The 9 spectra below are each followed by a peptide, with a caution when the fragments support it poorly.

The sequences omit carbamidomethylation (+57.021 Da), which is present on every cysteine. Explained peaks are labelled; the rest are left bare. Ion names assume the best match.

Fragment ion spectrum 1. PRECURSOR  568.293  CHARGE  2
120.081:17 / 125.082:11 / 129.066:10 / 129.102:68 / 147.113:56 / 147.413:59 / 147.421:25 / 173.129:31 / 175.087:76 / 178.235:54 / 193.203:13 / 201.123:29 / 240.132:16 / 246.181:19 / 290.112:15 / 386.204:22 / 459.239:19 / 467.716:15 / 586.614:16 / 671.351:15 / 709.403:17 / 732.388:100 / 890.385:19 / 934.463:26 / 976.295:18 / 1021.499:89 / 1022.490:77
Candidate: not identified

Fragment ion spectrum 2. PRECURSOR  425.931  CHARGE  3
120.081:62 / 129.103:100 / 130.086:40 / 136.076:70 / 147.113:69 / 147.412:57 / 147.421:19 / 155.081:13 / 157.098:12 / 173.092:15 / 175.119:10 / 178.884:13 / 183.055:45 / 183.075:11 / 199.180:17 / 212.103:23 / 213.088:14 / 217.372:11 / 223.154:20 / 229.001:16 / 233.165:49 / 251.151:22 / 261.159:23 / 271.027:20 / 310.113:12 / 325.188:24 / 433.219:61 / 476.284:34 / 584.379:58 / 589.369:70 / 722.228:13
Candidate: unassigned

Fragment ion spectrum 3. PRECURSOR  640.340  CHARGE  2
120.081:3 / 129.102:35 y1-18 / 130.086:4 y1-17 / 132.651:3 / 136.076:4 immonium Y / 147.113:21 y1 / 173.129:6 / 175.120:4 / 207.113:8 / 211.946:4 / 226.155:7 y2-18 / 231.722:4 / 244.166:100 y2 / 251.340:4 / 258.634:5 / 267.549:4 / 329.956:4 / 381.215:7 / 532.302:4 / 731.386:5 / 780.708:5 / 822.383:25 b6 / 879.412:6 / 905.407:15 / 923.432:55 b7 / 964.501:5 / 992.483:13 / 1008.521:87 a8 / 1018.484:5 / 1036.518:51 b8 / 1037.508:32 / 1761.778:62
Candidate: YREMIETIPK (probable, 90%)
Calculated mass: 1278.6642 Da | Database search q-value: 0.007 | Source protein: Xylulose kinase (LOC113493419, A0A7E5VFX5) | Taxon: Trichoplusia ni | Order not fixed by the main ion series: Y1-E6

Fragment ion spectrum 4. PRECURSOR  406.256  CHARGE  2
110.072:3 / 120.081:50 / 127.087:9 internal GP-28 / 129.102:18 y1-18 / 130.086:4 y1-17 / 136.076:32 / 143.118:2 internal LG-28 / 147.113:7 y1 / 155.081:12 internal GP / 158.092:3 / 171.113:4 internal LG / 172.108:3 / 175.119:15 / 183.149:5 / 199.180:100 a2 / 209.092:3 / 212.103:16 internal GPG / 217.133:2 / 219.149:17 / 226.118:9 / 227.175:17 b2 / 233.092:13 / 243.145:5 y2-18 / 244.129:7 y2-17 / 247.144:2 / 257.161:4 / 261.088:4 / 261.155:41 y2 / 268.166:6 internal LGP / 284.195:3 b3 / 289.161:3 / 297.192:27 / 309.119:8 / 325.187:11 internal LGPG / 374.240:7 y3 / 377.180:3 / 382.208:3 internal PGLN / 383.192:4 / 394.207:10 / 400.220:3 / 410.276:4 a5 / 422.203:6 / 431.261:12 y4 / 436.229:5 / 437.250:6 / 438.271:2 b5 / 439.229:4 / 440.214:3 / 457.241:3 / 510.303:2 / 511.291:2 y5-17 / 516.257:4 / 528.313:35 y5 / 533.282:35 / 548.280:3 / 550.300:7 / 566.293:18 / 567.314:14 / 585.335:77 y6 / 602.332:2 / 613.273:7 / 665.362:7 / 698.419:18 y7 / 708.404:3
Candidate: LLGPGLNK (confident, 98%)
Calculated mass: 810.4963 Da | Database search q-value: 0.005 | Order not fixed by the main ion series: none

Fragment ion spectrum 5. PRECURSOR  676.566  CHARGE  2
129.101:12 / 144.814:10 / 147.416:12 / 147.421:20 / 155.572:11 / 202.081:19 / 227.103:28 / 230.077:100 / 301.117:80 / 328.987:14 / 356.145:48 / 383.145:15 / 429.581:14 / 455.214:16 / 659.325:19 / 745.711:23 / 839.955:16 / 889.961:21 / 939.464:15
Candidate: unknown

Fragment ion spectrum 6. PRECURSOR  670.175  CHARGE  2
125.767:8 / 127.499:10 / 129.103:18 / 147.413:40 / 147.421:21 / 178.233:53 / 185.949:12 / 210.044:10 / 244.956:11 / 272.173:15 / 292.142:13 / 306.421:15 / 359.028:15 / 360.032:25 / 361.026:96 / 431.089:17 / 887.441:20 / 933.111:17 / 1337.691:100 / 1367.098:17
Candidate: no confident match

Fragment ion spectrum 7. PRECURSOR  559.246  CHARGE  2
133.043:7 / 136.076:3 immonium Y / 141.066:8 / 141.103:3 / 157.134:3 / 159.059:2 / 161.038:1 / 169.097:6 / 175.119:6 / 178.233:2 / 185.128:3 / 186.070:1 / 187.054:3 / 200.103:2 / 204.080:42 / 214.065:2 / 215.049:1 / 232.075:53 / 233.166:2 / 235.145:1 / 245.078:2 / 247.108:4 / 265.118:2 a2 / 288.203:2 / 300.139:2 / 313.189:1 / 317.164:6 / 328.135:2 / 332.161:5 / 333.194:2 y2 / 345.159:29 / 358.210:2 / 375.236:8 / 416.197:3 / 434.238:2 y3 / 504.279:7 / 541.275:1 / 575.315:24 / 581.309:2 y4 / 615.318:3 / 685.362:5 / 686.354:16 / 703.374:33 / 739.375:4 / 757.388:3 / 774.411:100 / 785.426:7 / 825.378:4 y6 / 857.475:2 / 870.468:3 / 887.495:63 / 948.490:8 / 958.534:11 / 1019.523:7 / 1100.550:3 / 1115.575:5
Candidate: EYDEFTWK (possible, 55%)

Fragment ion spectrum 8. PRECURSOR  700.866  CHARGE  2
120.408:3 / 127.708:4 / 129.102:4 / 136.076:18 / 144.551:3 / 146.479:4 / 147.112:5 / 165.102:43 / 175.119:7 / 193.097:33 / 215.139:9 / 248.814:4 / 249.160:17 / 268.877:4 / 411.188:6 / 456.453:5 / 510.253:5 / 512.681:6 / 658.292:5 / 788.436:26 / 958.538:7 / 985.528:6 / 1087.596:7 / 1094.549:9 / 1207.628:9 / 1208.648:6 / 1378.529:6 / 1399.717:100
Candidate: no reliable match

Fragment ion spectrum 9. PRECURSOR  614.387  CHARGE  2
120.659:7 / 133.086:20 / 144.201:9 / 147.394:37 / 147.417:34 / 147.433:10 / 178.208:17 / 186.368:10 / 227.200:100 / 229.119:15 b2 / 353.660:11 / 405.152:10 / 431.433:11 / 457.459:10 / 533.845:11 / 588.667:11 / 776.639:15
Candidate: VEKLELQLKK (unlikely, 25%)

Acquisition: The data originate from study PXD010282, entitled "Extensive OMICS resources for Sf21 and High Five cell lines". Organisms in this study: Spodoptera frugiperda and Trichoplusia ni. Proteins were subjected to digestion with trypsin. The software merged each recognised isotope cluster into one peak at charge 1.